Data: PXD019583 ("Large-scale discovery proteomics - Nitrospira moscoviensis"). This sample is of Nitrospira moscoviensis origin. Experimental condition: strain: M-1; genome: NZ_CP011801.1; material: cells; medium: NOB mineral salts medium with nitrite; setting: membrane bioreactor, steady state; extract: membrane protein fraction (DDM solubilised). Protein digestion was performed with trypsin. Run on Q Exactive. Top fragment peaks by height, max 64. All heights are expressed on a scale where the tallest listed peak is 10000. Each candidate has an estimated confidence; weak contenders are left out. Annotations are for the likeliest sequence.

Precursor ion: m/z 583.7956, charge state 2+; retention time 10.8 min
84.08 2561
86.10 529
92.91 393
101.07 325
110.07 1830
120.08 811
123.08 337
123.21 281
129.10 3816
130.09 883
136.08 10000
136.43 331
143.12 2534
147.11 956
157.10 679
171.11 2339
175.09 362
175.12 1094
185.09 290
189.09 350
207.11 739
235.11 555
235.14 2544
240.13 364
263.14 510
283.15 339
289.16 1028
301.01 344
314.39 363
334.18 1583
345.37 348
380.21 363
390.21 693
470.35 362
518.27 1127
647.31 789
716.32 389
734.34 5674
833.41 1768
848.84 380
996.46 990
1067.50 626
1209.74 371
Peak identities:
175.12  y_1
390.21  y_4
518.27  y_5
647.31  y_6
734.34  y_7
833.41  y_8
996.46  y_9
1067.50  y_10
171.11  b_2
334.18  b_3
716.32  y_7-H2O
143.12  a_2
207.11  int(AY-CO)
235.11  int(AY)
235.14  int(YV-CO)
263.14  int(YV)
101.07  Q immonium
136.08  Y immonium
Ranking: {"VAYVSEQGSAR": "very strong, 99%"}
Mods: none
Elemental formula: C49H79N15O18
Theoretical neutral mass: 1165.5728 Da
Precursor mass error: +3.3 ppm
Matched intensity: 65%
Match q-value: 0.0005
Protein match: Protein TolB (tolB, A0A0K2GGW8)
Protein positions: 179-189
Neutral mass: 1165.577 Da
Order not fixed by the main ion series: G8-A10